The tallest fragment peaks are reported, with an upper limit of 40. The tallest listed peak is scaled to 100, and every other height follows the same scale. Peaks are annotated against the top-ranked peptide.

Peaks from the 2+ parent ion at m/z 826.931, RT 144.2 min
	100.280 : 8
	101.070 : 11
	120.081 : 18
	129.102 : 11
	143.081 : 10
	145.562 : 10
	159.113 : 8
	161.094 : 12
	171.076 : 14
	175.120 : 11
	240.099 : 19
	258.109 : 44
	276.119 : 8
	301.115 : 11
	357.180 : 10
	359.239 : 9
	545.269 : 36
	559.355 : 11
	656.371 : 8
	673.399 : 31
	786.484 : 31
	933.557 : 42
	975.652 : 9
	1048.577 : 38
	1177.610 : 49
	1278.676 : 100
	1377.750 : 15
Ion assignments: 175.120 -> y1 | 359.239 -> y3 | 559.355 -> y5 | 673.399 -> y6 | 786.484 -> y7 | 933.557 -> y8 | 1048.577 -> y9 | 1177.610 -> y10 | 1278.676 -> y11 | 1377.750 -> y12 | 276.119 -> b3 | 656.371 -> y6-NH3 | 171.076 -> b2-H2O | 258.109 -> b3-H2O | 357.180 -> b4-H2O | 161.094 -> a2 | 120.081 -> imm. F
Putative peptide: STSVTEDFINSILAR
Reliability: 99%
Modifications: none
Elemental formula: C71H117N19O26
Explained intensity: 78%
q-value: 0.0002
Protein's organism: Saccharomyces cerevisiae
Neutral mass: 1651.847 Da

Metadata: Derived from Saccharomyces cerevisiae. Enzyme used for proteolysis: trypsin. The measurements were made on Orbitrap Exploris 480.